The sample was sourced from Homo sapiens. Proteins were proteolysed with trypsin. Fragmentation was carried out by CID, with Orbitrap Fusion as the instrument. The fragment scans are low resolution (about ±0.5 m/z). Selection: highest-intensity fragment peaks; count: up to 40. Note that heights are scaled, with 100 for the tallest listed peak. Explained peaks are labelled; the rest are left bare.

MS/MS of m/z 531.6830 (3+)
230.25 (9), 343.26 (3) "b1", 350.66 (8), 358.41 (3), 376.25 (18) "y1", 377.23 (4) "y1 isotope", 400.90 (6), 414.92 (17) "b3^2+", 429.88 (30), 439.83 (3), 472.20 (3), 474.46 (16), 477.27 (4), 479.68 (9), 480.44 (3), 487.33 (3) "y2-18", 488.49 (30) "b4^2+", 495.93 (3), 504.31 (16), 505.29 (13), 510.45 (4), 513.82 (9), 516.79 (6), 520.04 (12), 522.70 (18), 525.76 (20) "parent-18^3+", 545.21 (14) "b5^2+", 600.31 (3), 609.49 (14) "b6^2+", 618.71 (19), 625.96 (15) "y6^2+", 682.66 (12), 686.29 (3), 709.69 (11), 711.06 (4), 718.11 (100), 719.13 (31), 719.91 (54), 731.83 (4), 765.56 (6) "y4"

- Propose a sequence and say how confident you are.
  (tmt)-LK(tmt)QFLEK(tmt)
Confidence: 0.99

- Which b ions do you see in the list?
  b1, b3, b4, b5 and b6.